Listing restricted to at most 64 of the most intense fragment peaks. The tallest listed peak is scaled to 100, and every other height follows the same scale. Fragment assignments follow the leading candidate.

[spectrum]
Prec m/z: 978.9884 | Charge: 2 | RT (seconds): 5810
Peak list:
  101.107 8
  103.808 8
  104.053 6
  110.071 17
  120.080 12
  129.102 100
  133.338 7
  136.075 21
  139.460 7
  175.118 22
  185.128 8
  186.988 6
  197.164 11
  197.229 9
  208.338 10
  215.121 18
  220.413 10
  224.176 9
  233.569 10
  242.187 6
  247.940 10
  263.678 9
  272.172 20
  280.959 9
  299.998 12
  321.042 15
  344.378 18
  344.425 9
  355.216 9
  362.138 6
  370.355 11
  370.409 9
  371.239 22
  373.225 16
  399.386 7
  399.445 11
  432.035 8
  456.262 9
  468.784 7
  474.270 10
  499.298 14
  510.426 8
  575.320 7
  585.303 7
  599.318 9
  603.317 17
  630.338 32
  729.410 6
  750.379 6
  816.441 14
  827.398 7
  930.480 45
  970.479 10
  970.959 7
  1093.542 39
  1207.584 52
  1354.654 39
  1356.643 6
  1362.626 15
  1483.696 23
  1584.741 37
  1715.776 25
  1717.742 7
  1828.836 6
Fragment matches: 175.118 is y1 | 272.172 is y2 | 371.239 is y3 | 499.298 is y4 | 630.338 is y5 | 729.410 is y6 | 816.441 is y7 | 930.480 is y8 | 1093.542 is y9 | 1207.584 is y10 | 1354.654 is y11 | 1483.696 is y12 | 1584.741 is y13 | 1715.776 is y14 | 242.187 is b2 | 373.225 is b3 | 474.270 is b4 | 603.317 is b5 | 750.379 is b6 | 224.176 is b2-H2O | 355.216 is b3-H2O | 456.262 is b4-H2O | 585.303 is b5-H2O | 101.107 is a1 | 575.320 is a5 | 970.479 is precursor-NH3++ | 362.138 is int. MTE | 104.053 is M immonium | 120.080 is F immonium | 136.075 is Y immonium
What it could be:
  KLMTEFNYNSVMQVPR (99%)
Mods: none | Chemical formula: C86H137N23O25S2 | Precursor error: +1.3 ppm | Explained intensity: 57% | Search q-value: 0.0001 | Protein: Large ribosomal subunit protein uL5 (rplE, P62401) | Location: 15-30 | Neutral mass: 1955.962 Da

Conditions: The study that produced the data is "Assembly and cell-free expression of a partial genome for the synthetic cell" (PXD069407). PURE reactions (37 °C, 16 h) digested overnight with trypsin in ammonium bicarbonate; nano-LC C18 (50 cm, 105 min gradient) on Q Exactive Plus, data-dependent top-10 HCD. Recorded for this sample: material: cell-free expression reaction (PURE system); time: 16 h at 37 °C; extract: tryptic digest. Enzyme used for proteolysis: trypsin.